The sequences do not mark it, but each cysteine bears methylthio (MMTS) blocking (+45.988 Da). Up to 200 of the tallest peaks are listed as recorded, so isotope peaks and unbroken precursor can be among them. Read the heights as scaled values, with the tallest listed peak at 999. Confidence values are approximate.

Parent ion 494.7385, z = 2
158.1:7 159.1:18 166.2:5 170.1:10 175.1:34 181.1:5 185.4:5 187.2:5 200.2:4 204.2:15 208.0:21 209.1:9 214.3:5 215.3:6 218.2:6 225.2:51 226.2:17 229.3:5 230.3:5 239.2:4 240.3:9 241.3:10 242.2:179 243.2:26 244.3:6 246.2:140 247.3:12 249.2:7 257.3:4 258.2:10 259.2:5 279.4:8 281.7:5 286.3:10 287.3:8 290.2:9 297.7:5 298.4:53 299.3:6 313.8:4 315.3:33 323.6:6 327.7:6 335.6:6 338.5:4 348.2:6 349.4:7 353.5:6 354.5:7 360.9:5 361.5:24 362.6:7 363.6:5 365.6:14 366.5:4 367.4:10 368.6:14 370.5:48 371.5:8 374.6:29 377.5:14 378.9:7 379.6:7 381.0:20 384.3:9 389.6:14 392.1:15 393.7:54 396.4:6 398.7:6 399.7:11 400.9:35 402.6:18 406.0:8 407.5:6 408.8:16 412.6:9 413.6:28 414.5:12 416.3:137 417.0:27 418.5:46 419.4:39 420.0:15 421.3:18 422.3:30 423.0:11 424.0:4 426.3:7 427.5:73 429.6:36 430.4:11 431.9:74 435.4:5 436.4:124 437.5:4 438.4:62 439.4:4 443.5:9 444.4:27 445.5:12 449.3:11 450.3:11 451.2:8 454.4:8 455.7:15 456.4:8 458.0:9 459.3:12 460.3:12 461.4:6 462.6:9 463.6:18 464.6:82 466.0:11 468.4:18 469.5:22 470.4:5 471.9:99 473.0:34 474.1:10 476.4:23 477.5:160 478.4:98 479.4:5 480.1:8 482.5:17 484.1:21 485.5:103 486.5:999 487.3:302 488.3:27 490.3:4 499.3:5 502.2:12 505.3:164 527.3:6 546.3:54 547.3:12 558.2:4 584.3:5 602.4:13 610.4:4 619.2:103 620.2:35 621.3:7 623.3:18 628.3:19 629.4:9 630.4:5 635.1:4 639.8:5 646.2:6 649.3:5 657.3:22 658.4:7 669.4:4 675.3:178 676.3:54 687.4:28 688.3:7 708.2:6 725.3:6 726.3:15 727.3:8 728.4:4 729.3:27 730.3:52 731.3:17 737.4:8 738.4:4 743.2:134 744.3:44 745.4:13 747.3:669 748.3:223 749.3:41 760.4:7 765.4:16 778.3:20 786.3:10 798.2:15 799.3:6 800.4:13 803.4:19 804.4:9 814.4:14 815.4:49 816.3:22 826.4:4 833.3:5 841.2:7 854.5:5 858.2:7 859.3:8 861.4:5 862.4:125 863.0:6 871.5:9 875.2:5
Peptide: LQQEEDAR
Match probability: 0.98
Mass error: +0.3 ppm | Intensity explained: 42% | Cleavages seen: 4 of 7 | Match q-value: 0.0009 | Species: Bemisia tabaci
Interpreted peaks: 175.1 (y(1)+), 225.2 (b(2)-NH3+), 242.2 (b(2)+), 246.2 (y(2)+), 485.5 (prec-H2O++), 486.5 (prec-NH3++), 619.2 (y(5)+), 620.2 (y(5)+ M+1), 729.3 (y(6)-H2O+), 730.3 (y(6)-NH3+), 731.3 (y(6)-NH3+ M+1), 743.2 (b(6)+), 744.3 (b(6)+ M+1), 747.3 (y(6)+), 748.3 (y(6)+ M+1)

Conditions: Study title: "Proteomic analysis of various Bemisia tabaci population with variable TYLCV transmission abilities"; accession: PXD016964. This sample is of Bemisia tabaci origin. The sample: material: whole adult insects; medium: cotton seedlings. For digestion, trypsin was used. Instrument used: LTQ Orbitrap Velos. Low-resolution MS/MS; allow 0.5 m/z on fragment masses.